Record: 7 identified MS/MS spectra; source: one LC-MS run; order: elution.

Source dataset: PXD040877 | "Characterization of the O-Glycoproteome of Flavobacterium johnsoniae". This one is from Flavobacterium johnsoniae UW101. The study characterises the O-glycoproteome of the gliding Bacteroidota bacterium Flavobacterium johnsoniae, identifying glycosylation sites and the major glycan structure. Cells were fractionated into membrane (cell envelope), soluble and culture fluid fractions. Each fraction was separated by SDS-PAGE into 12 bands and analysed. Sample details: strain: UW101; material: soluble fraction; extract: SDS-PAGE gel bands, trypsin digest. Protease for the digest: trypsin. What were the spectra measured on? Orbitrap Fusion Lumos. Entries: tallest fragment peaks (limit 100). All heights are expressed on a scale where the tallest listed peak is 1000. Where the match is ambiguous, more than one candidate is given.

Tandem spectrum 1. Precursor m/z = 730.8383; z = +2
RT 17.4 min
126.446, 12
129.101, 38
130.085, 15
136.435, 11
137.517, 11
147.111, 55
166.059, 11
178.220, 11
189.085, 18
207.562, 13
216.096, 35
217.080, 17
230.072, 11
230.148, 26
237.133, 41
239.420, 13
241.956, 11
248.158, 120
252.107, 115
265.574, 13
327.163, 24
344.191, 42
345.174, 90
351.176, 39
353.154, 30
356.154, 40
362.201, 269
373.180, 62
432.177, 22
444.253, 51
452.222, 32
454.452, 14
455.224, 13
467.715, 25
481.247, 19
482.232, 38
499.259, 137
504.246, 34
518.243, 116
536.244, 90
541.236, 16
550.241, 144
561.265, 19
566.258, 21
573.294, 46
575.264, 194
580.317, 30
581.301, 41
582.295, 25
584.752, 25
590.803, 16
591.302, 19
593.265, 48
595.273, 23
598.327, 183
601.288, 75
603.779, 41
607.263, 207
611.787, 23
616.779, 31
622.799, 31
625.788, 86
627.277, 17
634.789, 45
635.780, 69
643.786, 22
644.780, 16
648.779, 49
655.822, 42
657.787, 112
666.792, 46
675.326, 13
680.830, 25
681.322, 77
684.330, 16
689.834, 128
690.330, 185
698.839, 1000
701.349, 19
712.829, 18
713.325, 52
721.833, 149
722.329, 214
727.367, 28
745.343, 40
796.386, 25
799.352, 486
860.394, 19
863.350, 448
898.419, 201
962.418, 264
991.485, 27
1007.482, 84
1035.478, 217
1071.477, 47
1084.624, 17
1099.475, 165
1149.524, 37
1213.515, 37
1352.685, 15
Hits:
#1 SERVEM[+15.9949]DVHNTK	very strong
Taxon: Flavobacterium johnsoniae
Ions assigned:
mz,ion
698.839,p-CH4SO 2+
799.352,b7-CH4SO
863.350,b7
362.201,y3
962.418,b8
1035.478,b9-CH4SO
722.329,p-NH3 2+
607.263,b10 2+
898.419,b8-CH4SO
598.327,y5
1099.475,b9
721.833,p-H2O 2+
550.241,b9 2+
499.259,y4
248.158,y2
252.107,internal-HN
657.787,b11 2+
345.174,y3-NH3
536.244,y9-NH3 2+
601.288,b5
373.180,b3
147.111,y1
648.779,b11-H2O 2+
1071.477,y9-NH3
573.294,a5
344.191,y3-H2O
581.301,y5-NH3
237.133,internal-VH
356.154,b3-NH3
351.176,internal-VHN
482.232,y4-NH3
129.101,y1-H2O
1213.515,b10
1149.524,b10-CH4SO
216.096,internal-NT
452.222,internal-VHNT
622.799,y10 2+
353.154,internal-HNT
580.317,y5-H2O
230.148,y2-H2O
796.386,y7-CH4SO
432.177,b7 2+
481.247,y4-H2O
860.394,y7
591.302,y10-CH4SO 2+ M+1
189.085,a2
217.080,b2
541.236,b9-H2O 2+
684.330,b6-CH4SO
590.803,y10-CH4SO 2+
130.085,y1-NH3
455.224,b4-NH3

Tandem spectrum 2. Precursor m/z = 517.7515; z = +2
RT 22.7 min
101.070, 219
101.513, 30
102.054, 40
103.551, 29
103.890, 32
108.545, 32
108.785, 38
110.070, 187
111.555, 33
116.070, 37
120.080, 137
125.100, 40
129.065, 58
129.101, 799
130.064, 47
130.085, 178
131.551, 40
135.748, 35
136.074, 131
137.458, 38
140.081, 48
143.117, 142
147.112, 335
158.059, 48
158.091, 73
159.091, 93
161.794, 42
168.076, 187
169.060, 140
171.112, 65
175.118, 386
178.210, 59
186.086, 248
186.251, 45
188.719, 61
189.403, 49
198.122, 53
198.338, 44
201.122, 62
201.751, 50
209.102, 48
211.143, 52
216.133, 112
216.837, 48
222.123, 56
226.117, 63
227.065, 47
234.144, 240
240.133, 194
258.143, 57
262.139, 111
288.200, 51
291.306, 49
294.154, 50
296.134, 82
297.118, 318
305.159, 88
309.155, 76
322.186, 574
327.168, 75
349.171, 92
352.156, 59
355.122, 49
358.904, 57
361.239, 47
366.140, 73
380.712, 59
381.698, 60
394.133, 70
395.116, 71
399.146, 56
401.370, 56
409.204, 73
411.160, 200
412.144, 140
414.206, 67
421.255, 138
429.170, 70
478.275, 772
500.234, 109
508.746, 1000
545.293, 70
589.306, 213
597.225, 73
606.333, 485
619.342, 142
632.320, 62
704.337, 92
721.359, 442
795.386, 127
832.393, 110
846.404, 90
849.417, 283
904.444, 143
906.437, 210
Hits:
#1 QGQDQGVFR	very strong
Taxon: Flavobacterium johnsoniae
Ions assigned:
mz,ion
508.746,p-H2O 2+
478.275,y4
322.186,y2
606.333,y5
721.359,y6
175.118,y1
297.118,b3-NH3
849.417,y7
186.086,b2
101.070,a1
589.306,y5-NH3
906.437,y8
411.160,b4-H2O
168.076,b2-H2O
169.060,b2-NH3
412.144,b4-NH3
421.255,y3
120.080,imm(F)
832.393,y7-NH3
704.337,y6-NH3
305.159,y2-NH3
296.134,b3-H2O
597.225,b6-NH3
158.091,a2
429.170,b4
Probably mixed in: KGNNPLFDK/2 at m/z 516.77, with y1 147.112, y2 262.139, y3 409.204, b4 414.206, y5 619.342, y8 904.444

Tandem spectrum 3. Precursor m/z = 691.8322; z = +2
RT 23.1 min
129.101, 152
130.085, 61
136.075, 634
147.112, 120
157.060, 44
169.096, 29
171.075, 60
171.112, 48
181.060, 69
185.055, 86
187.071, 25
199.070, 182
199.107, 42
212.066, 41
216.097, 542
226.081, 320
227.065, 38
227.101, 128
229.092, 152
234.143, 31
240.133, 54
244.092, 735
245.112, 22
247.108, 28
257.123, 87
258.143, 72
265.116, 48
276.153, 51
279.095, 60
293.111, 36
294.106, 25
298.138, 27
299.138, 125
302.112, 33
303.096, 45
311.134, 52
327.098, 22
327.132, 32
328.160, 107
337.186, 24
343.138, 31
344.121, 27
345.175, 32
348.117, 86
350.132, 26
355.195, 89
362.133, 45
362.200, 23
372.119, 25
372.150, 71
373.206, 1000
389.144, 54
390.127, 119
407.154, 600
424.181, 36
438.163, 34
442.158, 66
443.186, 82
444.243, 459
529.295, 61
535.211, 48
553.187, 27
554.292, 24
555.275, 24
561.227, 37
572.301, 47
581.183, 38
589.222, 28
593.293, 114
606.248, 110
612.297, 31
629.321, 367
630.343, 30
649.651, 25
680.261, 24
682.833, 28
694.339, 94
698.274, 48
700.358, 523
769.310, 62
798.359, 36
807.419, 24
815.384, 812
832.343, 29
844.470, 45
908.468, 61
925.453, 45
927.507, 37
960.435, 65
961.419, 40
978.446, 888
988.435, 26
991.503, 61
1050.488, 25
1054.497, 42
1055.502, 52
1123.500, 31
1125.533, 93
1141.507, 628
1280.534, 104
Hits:
#1 NNVM[+15.9949]TITPTTM[+15.9949]K	strong
Taxon: Flavobacterium johnsoniae
Ions assigned:
mz,ion
129.101,y1-H2O
229.092,b2
147.112,y1
593.293,y5
328.160,b3
694.339,y6
908.468,y8
991.503,y9-CH4SO
130.085,y1-NH3
529.295,y5-CH4SO
1055.502,y9
311.134,b3-NH3
844.470,y8-CH4SO
212.066,b2-NH3
630.343,y6-CH4SO
682.833,p-H2O 2+
807.419,y7
Probably mixed in: NEYYDAGQAPEK/2 at m/z 692.80, with b2 244.092, y2 276.153, y3 373.206, b3 407.154, y4 444.243, y5 572.301, y6 629.321, y7 700.358, y8 815.384, y9 978.446, y10 1141.507

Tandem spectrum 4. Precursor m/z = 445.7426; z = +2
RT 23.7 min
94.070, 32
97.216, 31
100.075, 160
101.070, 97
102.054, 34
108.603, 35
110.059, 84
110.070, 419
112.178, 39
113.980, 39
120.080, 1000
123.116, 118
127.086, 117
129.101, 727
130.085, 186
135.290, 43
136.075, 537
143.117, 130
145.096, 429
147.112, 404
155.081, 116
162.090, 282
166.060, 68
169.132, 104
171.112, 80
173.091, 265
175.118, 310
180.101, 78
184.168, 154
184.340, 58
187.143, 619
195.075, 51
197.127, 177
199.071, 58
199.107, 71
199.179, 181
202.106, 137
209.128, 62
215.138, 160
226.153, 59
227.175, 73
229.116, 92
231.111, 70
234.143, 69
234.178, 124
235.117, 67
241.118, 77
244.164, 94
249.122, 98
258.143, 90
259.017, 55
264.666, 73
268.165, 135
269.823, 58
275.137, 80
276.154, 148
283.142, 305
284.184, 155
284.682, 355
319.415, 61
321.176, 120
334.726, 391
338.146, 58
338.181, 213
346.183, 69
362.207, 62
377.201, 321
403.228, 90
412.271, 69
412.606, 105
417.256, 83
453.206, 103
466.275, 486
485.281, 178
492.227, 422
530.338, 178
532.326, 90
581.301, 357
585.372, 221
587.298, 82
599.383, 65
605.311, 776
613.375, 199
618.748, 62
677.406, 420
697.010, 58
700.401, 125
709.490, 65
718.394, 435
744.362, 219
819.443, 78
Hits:
#1 ATIIDTEK	very strong
Taxon: Flavobacterium johnsoniae
Ions assigned:
mz,ion
605.311,y5
129.101,y1-H2O
718.394,y6
145.096,a2
492.227,y4
147.112,y1
377.201,y3
173.091,b2
130.085,y1-NH3
276.154,y2
268.165,b3-H2O
155.081,b2-H2O
258.143,y2-H2O
587.298,y5-H2O
819.443,y7
102.054,imm(E)

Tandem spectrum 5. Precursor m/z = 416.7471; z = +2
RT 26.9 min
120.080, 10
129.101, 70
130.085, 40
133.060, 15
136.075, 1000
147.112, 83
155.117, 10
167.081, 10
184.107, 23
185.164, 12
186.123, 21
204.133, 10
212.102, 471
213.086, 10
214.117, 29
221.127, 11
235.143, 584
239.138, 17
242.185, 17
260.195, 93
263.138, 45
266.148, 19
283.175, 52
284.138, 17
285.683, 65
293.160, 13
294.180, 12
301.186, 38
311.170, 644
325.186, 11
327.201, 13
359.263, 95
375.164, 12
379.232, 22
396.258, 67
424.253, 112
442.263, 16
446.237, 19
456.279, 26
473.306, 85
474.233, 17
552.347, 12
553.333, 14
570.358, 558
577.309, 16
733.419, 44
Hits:
#1 VYPNVLK	very strong
Taxon: Flavobacterium johnsoniae
Ions assigned:
mz,ion
136.075,imm(Y)
311.170,internal-PNV
235.143,a2
570.358,y5
212.102,internal-PN
424.253,internal-PNVL
359.263,y3
260.195,y2
473.306,y4
147.112,y1
129.101,y1-H2O
285.683,y5 2+
263.138,b2
733.419,y6
130.085,y1-NH3
214.117,internal-NV
456.279,y4-NH3
184.107,internal-PN-CO
186.123,internal-NV-CO
446.237,a4
242.185,y2-H2O
474.233,b4
553.333,y5-NH3
327.201,internal-NVL
375.164,internal-YPN

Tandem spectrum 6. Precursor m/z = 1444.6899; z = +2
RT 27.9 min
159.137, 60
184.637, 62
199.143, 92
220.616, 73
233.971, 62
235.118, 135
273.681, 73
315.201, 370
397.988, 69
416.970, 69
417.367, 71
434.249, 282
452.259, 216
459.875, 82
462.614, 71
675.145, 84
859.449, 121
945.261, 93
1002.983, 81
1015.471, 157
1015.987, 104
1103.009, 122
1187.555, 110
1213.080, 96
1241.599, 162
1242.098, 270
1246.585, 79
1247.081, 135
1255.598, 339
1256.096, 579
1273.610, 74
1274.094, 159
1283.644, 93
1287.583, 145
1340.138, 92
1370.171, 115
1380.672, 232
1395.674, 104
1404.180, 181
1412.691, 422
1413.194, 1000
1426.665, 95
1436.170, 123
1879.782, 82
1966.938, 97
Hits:
#1 VVIQEDGERKEM[+15.9949]ELNAGDMYLHPAK	strong
Taxon: Flavobacterium johnsoniae
Ions assigned:
mz,ion
1412.691,b12-H2O
315.201,y3
434.249,y4-H2O
452.259,y4
1015.471,b18 2+
1287.583,b22 2+
1436.170,p-NH3 2+
1103.009,y19 2+
859.449,y7
1283.644,b11
199.143,b2

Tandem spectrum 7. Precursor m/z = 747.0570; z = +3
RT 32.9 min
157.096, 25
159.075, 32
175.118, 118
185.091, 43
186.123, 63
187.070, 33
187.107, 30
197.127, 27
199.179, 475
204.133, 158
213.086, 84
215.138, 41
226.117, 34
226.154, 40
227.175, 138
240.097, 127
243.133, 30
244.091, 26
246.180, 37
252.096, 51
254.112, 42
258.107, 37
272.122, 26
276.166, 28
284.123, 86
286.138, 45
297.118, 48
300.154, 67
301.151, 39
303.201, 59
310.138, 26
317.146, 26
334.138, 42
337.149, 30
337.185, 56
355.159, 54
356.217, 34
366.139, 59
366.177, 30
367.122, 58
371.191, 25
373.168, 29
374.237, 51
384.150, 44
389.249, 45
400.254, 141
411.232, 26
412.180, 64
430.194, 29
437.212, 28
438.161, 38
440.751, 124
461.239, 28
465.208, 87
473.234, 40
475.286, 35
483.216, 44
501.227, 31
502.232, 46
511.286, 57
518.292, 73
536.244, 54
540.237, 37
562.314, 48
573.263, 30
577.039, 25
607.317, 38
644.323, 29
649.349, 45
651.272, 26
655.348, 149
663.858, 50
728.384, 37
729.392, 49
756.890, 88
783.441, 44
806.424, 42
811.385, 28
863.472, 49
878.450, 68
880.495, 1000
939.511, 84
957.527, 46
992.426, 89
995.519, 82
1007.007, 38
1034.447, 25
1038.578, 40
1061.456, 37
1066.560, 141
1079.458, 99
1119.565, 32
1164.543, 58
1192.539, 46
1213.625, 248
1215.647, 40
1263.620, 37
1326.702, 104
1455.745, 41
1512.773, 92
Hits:
#1 LIEQGSVGEIFADPKHELTR	very strong
Taxon: Flavobacterium johnsoniae
Ions assigned:
mz,ion
880.495,y7
199.179,a2
1213.625,y10
655.348,y5
1066.560,y9
227.175,b2
240.097,internal-EQ-H2O
440.751,y7 2+
175.118,y1
1326.702,y11
1512.773,y13
756.890,y13 2+
284.123,internal-ADP
213.086,internal-DP
995.519,y8
518.292,y4
878.450,y16 2+
300.154,internal-GEI
186.123,y3-H2O 2+
663.858,y11 2+
863.472,y7-NH3
389.249,y3
286.138,internal-VGE
783.441,y6
185.091,internal-DP-CO
806.424,y14 2+
334.138,internal-FAD
215.138,internal-LT
1455.745,y12
226.154,internal-PK
301.151,internal-GSVG
1007.007,y18 2+
607.317,y10 2+
728.384,y12 2+
258.107,internal-EQ
356.217,b3
187.070,internal-GE
159.075,internal-GE-CO
187.107,internal-SV
243.133,internal-IE
373.168,internal-SVGE
276.166,y2
461.239,internal-EIFA
197.127,internal-LT-H2O
157.096,internal-VG
371.191,internal-IEQ